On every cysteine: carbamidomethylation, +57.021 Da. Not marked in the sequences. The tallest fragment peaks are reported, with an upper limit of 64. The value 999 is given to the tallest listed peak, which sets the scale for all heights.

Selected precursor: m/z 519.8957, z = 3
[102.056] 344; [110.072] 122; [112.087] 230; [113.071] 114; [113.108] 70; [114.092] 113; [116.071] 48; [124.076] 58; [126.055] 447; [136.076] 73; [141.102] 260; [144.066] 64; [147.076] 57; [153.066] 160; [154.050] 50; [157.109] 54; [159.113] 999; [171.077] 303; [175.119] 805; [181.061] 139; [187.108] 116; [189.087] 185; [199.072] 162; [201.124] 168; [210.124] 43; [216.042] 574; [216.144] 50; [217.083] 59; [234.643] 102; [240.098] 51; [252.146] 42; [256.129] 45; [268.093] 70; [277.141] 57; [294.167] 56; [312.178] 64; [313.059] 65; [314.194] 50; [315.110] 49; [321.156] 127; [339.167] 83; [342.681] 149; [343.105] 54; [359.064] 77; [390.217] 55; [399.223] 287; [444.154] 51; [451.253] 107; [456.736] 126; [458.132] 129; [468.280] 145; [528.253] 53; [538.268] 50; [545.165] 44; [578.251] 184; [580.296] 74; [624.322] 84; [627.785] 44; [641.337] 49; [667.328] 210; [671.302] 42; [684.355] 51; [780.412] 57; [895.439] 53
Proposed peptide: ESSVY(+79.97)DISEHRR
Confidence in the match: secure
Mods: phosphorylation on Y5; Precursor mass error: +2.1 ppm; Intensity explained: 51%; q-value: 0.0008; Protein: Glutamate receptor ionotropic, NMDA 2B (Grin2b, Q01097); Residues: 928-939; Organism: Mus musculus; Precursor neutral mass: 1556.665 Da
Fragment matches: 102.06 [a1], 110.07 [imm H], 112.09 [imm R-NH3], 136.08 [imm Y], 157.11 [y1-H2O], 175.12 [y1], 189.09 [a2], 199.07 [b2-H2O], 216.04 [imm Y(ph)], 217.08 [b2], 234.64 [y3 2+], 314.19 [y2-NH3], 342.68 [y5 2+], 390.22 [y6-H2O 2+], 399.22 [y6 2+], 451.25 [y3-NH3], 456.74 [y7 2+], 458.13 [internal VY(+79.97)D], 468.28 [y3], 545.17 [internal SVY(+79.97)D], 578.25 [y8 2+], 580.30 [y4-NH3], 627.79 [y9 2+], 667.33 [y5-NH3], 671.30 [y10 2+], 684.36 [y5], 780.41 [y6-NH3], 895.44 [y7-NH3]

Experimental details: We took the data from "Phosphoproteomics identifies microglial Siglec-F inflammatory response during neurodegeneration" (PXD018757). Source species: Mus musculus. Sample conditions: method: TMT labelled, phosphopeptide enrichment, LC-MS/MS; extract: phosphotyrosine enrichment. Proteins were subjected to digestion with trypsin. Fragmentation was carried out by HCD.